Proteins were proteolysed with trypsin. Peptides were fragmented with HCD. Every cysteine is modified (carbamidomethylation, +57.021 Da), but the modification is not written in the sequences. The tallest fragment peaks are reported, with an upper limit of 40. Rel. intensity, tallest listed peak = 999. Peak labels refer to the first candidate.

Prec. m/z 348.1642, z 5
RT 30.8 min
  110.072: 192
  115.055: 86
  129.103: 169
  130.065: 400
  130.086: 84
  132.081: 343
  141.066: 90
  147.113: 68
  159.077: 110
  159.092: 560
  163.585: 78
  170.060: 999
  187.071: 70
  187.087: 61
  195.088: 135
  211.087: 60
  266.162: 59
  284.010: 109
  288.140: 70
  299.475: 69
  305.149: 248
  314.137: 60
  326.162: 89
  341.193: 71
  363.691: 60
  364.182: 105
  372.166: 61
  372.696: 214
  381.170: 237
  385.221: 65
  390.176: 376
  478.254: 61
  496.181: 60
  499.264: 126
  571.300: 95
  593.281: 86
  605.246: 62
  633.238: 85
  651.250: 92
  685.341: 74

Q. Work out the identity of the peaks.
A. 147.113 = y1; 341.193 = y3; 478.254 = y4; 593.281 = y5; 390.176 = y7++; 571.300 = b4; 685.341 = b5; 129.103 = y1-H2O; 130.086 = y1-NH3; 266.162 = y2-H2O; 288.140 = y5-H2O++; 381.170 = y7-H2O++; 326.162 = b2-NH3; 163.585 = b2-NH3++; 385.221 = int RVE; 499.264 = int RVEN; 110.072 = H immonium; 159.092 = W immonium

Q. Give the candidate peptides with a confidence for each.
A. WRVENSWGEDHGHK (confidence 99%)